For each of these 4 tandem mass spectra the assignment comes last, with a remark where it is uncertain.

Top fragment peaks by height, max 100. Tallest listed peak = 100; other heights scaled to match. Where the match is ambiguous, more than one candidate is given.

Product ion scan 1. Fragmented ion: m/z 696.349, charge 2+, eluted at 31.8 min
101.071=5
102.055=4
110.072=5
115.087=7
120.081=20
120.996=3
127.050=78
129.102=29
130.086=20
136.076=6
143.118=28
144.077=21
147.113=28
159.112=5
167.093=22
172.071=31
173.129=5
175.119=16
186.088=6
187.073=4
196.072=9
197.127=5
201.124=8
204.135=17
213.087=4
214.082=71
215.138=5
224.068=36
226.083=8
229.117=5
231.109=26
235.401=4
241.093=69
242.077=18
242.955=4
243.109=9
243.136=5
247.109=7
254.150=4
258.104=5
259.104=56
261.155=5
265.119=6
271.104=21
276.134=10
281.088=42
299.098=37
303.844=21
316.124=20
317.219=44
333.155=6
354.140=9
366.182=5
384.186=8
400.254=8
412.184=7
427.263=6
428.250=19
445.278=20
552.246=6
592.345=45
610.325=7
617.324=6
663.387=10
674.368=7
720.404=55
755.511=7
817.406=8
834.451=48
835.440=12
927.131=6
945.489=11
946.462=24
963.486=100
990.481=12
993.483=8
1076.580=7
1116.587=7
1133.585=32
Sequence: (+57.02)-NSGIENGAFQGLK
Certainty: favoured
Measured neutral mass: 1390.683 Da
Annotated peaks: {"101.071": "immonium Q", "102.055": "immonium E", "120.081": "immonium F", "129.102": "y1-H2O", "130.086": "y1-NH3", "144.077": "a1", "147.113": "y1", "172.071": "b1", "186.088": "int(QG)", "215.138": "int(IE-CO)", "231.109": "a2", "241.093": "b2-H2O", "242.077": "b2-NH3", "243.109": "int(NGA)", "243.136": "int(IE)", "259.104": "b2", "276.134": "int(FQ)", "299.098": "b3-NH3", "316.124": "b3", "317.219": "y3", "333.155": "int(FQG)", "412.184": "b4-NH3", "428.250": "y4-NH3", "445.278": "y4", "592.345": "y5", "663.387": "y6", "720.404": "y7", "834.451": "y8", "945.489": "y9-H2O", "946.462": "y9-NH3", "963.486": "y9", "1076.580": "y10", "1116.587": "y11-NH3", "1133.585": "y11"}

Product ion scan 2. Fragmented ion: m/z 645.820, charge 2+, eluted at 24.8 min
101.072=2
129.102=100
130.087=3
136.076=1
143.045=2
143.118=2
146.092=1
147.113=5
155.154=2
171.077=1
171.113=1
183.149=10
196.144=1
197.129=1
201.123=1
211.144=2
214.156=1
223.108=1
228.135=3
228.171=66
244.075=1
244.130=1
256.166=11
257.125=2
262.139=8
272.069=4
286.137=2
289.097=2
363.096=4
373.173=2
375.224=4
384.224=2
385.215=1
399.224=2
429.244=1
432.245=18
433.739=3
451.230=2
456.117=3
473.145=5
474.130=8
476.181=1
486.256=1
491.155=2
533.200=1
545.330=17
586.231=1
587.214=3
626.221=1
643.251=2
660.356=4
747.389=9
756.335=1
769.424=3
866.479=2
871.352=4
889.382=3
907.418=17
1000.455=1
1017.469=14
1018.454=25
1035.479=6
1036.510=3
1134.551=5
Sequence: (+57.02)-VVQC(+57.02)SDLGLDK
Certainty: probable
Theoretical neutral mass: 1289.6286 Da
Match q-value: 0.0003
Taxon: Mus musculus
Measured neutral mass: 1289.625 Da
Annotated peaks: {"101.072": "immonium Q", "129.102": "a1", "130.087": "y1-NH3", "143.118": "int(LG-CO)", "147.113": "y1", "171.113": "int(LG)", "228.135": "int(VQ)", "228.171": "a2", "244.130": "y2-H2O", "256.166": "b2", "262.139": "y2", "286.137": "int(DLG)", "289.097": "int(QC(+57.02))", "363.096": "int(C(+57.02)SD)", "373.173": "int(SDLG)", "375.224": "y3", "384.224": "b3", "399.224": "int(DLGL)", "432.245": "y4", "476.181": "int(C(+57.02)SDL)", "491.155": "int(QC(+57.02)SD)", "545.330": "y5", "660.356": "y6", "747.389": "y7", "907.418": "y8", "1017.469": "y9-H2O", "1018.454": "y9-NH3", "1035.479": "y9", "1134.551": "y10"}

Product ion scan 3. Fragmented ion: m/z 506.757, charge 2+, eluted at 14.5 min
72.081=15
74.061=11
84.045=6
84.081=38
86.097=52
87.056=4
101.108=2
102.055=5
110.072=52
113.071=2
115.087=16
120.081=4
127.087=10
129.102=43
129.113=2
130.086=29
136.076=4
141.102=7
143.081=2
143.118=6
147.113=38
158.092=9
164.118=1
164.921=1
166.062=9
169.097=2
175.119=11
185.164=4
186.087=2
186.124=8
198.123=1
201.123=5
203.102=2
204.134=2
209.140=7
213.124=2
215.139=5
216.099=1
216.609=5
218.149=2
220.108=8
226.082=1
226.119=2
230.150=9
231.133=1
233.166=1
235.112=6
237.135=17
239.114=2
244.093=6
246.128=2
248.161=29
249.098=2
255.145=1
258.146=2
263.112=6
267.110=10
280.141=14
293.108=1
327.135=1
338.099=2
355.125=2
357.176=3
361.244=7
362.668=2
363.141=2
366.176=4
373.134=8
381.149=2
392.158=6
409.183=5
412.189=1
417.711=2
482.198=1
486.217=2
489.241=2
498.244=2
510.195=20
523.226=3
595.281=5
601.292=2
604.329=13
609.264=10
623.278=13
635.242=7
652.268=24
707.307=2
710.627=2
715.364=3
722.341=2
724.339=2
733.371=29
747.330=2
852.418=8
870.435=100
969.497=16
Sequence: (+43.01)-VHENEITK
Certainty: probable
Theoretical neutral mass: 1011.4985 Da
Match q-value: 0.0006
Taxon: Mus musculus
Measured neutral mass: 1011.499 Da
Annotated peaks: {"72.081": "immonium V", "74.061": "immonium T", "84.045": "immonium E-H2O", "84.081": "immonium K-NH3", "86.097": "immonium L/I", "87.056": "immonium N", "101.108": "immonium K", "102.055": "immonium E", "110.072": "immonium H", "115.087": "a1", "129.102": "y1-H2O", "130.086": "y1-NH3", "143.081": "b1", "147.113": "y1", "215.139": "int(IT)", "216.099": "int(EN-CO)", "226.082": "int(EN-H2O)", "230.150": "y2-H2O", "231.133": "y2-NH3", "237.135": "y4-NH3 2+", "239.114": "int(HE-CO)", "244.093": "int(EN)", "248.161": "y2", "249.098": "int(HE-H2O)", "267.110": "int(HE)", "280.141": "b2", "355.125": "int(ENE-H2O)", "357.176": "int(NEI)", "361.244": "y3", "363.141": "int(HEN-H2O)", "373.134": "int(ENE)", "381.149": "int(HEN)", "409.183": "b3", "486.217": "int(ENEI)", "498.244": "precursor-NH3 2+", "510.195": "int(HENE)", "523.226": "b4", "604.329": "y5", "635.242": "b5-NH3", "652.268": "b5", "715.364": "y6-H2O", "733.371": "y6", "852.418": "y7-H2O", "870.435": "y7"}

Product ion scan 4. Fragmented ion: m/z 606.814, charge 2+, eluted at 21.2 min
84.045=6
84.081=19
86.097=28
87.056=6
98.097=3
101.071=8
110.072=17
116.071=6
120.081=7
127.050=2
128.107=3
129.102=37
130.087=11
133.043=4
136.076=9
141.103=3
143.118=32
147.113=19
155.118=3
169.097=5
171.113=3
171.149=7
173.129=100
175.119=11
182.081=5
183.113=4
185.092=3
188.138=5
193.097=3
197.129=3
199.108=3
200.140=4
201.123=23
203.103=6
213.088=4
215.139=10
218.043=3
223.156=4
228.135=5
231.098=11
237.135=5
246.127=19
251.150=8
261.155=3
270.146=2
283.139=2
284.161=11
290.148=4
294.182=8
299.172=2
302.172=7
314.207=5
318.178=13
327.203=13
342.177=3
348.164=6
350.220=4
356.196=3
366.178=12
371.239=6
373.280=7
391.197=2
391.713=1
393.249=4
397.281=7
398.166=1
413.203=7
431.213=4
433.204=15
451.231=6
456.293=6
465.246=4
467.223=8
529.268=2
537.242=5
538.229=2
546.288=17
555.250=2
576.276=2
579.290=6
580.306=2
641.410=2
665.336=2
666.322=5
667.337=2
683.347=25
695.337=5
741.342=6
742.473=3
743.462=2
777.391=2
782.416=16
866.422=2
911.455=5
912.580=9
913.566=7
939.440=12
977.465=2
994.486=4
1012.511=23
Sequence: SLTEVHLDGNK
Certainty: secure
Theoretical neutral mass: 1211.6146 Da
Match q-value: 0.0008
Taxon: Mus musculus
Measured neutral mass: 1211.613 Da
Peptide ends: one end was not made by the enzyme
Annotated peaks: {"84.045": "immonium E-H2O", "84.081": "immonium K-NH3", "86.097": "immonium L/I", "87.056": "immonium N", "110.072": "immonium H", "129.102": "y1-H2O", "130.087": "y1-NH3", "147.113": "y1", "173.129": "a2", "183.113": "b2-H2O", "197.129": "int(LT-H2O)", "201.123": "b2", "203.103": "int(TE-CO)", "213.088": "int(TE-H2O)", "215.139": "int(LT)", "223.156": "int(HL-CO)", "231.098": "int(TE)", "237.135": "int(VH)", "251.150": "int(HL)", "261.155": "y2", "284.161": "b3-H2O", "302.172": "b3", "318.178": "y3", "342.177": "y6 2+", "348.164": "int(EVH-H2O)", "350.220": "int(VHL)", "366.178": "int(EVH)", "391.713": "y7 2+", "413.203": "b4-H2O", "431.213": "b4", "433.204": "y4", "465.246": "int(VHLD)", "467.223": "int(TEVH)", "546.288": "y5", "665.336": "y6-H2O", "666.322": "y6-NH3", "667.337": "b6", "683.347": "y6", "782.416": "y7", "911.455": "y8", "994.486": "y9-H2O", "1012.511": "y9"}

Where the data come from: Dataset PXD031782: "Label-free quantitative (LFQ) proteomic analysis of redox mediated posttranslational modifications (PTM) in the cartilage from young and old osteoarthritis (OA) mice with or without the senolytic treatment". Species of origin: Mus musculus. The peptides result from digestion with trypsin. Instrument: Q Exactive HF.